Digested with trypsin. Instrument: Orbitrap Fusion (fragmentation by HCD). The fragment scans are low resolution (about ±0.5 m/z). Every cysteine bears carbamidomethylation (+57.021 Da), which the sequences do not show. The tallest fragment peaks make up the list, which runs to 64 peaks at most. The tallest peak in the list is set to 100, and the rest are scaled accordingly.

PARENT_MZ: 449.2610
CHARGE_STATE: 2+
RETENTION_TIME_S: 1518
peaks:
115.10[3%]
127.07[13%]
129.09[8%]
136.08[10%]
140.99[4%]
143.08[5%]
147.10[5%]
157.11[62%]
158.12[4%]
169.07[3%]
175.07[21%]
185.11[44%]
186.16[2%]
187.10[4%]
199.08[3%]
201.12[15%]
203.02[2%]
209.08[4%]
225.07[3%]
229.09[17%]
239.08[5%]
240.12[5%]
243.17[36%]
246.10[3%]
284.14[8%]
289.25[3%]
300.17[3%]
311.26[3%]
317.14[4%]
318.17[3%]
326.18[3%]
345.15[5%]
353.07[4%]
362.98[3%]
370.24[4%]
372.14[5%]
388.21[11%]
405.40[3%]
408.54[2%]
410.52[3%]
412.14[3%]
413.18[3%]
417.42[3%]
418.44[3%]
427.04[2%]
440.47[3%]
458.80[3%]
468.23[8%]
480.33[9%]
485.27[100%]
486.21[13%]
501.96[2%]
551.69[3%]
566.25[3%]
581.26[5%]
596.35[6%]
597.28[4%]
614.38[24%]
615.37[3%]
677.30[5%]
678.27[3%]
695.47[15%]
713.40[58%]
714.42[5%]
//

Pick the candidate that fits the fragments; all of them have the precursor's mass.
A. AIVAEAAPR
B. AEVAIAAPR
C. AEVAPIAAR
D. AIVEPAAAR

D, that is, AIVEPAAAR. Totals of matched b and y ions: 5 for A, 3 for B, 7 for C and 12 for D.

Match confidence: confident, 99%
Peak identities:
a2 or y1-H2O	157.11
y1	175.07
b2	185.11
y2-NH3	229.09
y5^2	243.17
y2	246.10
b3	284.14
y3-NH3	300.17
y3	317.14
y4	388.21
b4	413.18
y5-NH3	468.23
y5	485.27
y5 isotope	486.21
b6	581.26
y6-H2O	596.35
y6	614.38
y6 isotope	615.37
a8 or y7-H2O	695.47
y7	713.40
y7 isotope	714.42